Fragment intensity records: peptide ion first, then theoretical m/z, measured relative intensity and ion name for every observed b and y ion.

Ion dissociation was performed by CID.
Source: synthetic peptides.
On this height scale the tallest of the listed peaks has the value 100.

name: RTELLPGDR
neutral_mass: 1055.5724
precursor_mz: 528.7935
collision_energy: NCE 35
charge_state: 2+
masses: [175.119, 258.156, 290.146, 347.167, 355.713, 384.224, 387.199, 400.219, 441.738, 444.220, 500.283, 557.304, 613.367, 670.388, 710.420, 767.441, 799.431, 882.468, 900.479]
heights: [34, 4, 2, 1, 2, 11, 17, 1, 5, 25, 19, 7, 62, 33, 1, 4, 11, 100, 29]
annotation: ["y1", "b2", "y2", "y3", "b6 2+", "b7 2+", "b3", "y7 2+", "b8 2+", "y4", "b4", "y5", "b5", "y6", "b6", "b7", "y7", "b8", "y8"]

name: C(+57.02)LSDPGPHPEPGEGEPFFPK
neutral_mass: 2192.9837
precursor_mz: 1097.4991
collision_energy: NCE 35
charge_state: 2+
masses: [635.355, 821.419, 859.912, 864.367, 1104.536, 1330.631, 1559.643, 1950.833]
heights: [4, 2, 100, 3, 3, 7, 2, 2]
annotation: ["y5", "y7", "y16 2+", "b8", "y10", "y12", "b15", "b18"]

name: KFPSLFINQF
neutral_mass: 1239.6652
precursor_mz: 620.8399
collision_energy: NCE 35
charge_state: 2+
masses: [276.171, 294.145, 373.223, 408.188, 417.250, 460.255, 474.271, 521.272, 538.300, 573.340, 668.340, 720.408, 781.424, 833.492, 868.456, 947.535, 965.509, 1075.594, 1112.578]
heights: [27, 11, 8, 45, 3, 9, 10, 25, 93, 61, 46, 39, 8, 100, 5, 24, 41, 15, 1]
annotation: ["b2", "y2", "b3", "y3", "b7 2+", "b4", "b8 2+", "y4", "b9 2+", "b5", "y5", "b6", "y6", "b7", "y7", "b8", "y8", "b9", "y9"]